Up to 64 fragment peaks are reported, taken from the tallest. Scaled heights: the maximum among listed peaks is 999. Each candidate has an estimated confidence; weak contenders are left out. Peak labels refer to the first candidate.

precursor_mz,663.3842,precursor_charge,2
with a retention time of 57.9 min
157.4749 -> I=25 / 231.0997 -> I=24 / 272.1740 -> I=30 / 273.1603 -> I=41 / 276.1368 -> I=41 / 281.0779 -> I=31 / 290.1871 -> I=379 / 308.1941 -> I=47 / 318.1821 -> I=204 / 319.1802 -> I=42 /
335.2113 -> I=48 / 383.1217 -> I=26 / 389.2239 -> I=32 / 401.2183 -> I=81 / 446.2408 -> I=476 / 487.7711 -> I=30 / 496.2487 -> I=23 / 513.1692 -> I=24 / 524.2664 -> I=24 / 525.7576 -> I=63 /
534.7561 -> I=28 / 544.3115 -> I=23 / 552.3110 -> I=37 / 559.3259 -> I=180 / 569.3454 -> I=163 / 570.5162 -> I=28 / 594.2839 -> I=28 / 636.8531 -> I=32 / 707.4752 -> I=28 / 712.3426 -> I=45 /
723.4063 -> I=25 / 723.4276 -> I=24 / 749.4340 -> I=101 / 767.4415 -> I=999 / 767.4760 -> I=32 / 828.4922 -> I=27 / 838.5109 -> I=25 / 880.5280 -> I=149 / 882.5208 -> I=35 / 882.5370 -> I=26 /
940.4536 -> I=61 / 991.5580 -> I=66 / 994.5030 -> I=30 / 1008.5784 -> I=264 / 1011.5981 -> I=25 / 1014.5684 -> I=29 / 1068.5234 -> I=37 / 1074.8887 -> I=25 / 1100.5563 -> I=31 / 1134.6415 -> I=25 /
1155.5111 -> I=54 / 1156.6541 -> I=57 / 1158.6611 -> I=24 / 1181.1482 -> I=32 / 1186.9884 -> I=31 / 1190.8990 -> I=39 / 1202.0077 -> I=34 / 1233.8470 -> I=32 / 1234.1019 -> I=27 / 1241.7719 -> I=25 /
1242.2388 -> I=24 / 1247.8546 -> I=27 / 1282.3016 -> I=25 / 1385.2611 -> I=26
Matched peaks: {"276.1368": "int FQ", "290.1871": "a2", "318.1821": "b2", "446.2408": "b3", "552.3110": "y5-NH3", "559.3259": "b4", "569.3454": "y5", "749.4340": "y7-H2O", "767.4415": "y7", "880.5280": "y8", "991.5580": "y9-NH3", "1008.5784": "y9"}
Candidate sequences:
* [Carbamidomethyl]-LFQLPTPPLSR, probability 40%
Observed mass: 1324.754 Da

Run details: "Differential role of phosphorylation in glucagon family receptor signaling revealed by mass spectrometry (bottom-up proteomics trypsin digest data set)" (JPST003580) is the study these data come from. The sample originates from Homo sapiens. The study asks which C-terminal tail residues of glucagon-family class B1 GPCRs (GCGR, GIPR, GLP-1R) become phosphorylated after agonist stimulation. In this bottom-up dataset, HEK293-derived cells transiently expressing FLAG-tagged GCGR or GIPR were stimulated for 10 min with 1 µM native peptide agonist or DMSO vehicle. In a further GCGR experiment, cells were treated with a biotinylated agonist or antagonist and the receptor was enriched on streptavidin. Receptors were immunoprecipitated or enriched and digested with trypsin for phosphopeptide quantification. The sample: strain: FreeStyle 293-F; material: cells; treatment: vehicle (DMSO); time: 10 min. Peptides were generated by digestion with trypsin.